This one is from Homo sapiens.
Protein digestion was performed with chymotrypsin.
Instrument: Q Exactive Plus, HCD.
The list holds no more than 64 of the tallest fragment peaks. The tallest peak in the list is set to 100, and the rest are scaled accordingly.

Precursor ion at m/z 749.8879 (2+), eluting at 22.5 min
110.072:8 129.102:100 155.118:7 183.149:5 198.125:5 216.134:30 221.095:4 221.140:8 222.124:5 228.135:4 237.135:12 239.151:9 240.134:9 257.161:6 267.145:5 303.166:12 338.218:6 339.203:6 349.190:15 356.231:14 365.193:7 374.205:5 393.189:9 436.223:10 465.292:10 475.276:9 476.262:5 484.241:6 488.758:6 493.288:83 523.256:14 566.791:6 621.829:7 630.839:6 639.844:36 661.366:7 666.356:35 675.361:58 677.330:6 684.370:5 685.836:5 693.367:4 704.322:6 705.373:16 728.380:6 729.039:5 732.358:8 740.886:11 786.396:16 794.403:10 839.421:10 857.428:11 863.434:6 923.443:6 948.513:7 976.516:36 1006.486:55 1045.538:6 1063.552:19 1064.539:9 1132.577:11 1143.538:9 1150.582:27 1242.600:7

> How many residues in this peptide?
It has 14 residues.

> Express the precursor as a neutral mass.
1497.761 Da. Working: subtract the proton mass 1.00728 from the m/z, then multiply by 2.

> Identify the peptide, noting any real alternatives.
KQVHPDTGISSKAM (prob. 99%)

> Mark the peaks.
- immonium H, 110.072
- internal-SK-H2O, 198.125
- internal-SK, 216.134
- y2, 221.095
- internal-QV, 228.135
- internal-VH, 237.135
- b2-H2O, 239.151
- b2-NH3, 240.134
- b2, 257.161
- internal-SSK, 303.166
- b3-H2O, 338.218
- b3-NH3, 339.203
- y3, 349.190
- b3, 356.231
- internal-QVH, 365.193
- internal-SSKA, 374.205
- y4, 436.223
- a4, 465.292
- b4-H2O, 475.276
- b4-NH3, 476.262
- internal-PDTGI, 484.241
- b9^2, 488.758
- b4, 493.288
- y5, 523.256
- b11-H2O^2, 566.791
- b12-H2O^2, 630.839
- b12^2, 639.844
- b13-H2O^2, 666.356
- b13^2, 675.361
- y13-NH3^2, 677.330
- y13^2, 685.836
- y7, 693.367
- b6, 705.373
- prec-H2O^2, 740.886
- y8, 794.403
- b8, 863.434
- b9, 976.516
- y10, 1006.486
- b10-H2O, 1045.538
- b10, 1063.552
- b11-H2O, 1132.577
- y11, 1143.538
- b11, 1150.582
- y12, 1242.600